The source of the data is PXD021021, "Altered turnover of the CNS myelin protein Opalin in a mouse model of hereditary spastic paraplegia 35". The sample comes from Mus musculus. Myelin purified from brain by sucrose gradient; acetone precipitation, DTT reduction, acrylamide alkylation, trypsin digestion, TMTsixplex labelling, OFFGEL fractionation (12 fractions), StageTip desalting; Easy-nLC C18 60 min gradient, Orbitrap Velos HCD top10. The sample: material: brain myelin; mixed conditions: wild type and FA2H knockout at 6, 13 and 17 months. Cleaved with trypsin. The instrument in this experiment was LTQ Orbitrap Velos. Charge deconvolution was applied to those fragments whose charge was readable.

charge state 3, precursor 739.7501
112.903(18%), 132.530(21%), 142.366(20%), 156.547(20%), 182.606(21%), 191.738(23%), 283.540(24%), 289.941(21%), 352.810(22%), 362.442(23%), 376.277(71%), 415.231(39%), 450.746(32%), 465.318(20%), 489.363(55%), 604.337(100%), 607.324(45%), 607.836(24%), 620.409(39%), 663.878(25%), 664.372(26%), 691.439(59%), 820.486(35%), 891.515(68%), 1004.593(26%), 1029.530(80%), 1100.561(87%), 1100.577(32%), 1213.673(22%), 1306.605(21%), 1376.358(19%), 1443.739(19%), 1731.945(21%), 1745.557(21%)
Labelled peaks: y1 at 376.28; y2 at 489.36; b4 at 604.34; y3 at 620.41; y4 at 691.44; y5 at 820.49; y6 at 891.52; y7 at 1004.59; b8 at 1029.53; b9 at 1100.56
Call: [TMT6plex]-GPGYPQAEALLAEAMLK[TMT6plex], probability 99%
Mods: a TMT 6/10/11-plex tag on the N-terminus and a TMT 6/10/11-plex tag on K17; Chemical formula: C95[13C]8H167N21[15N]2O28S; Bond coverage: 10 of 16; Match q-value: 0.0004; Observed mass: 2216.228 Da; Order taken from the database: G1-Y4, P5-E8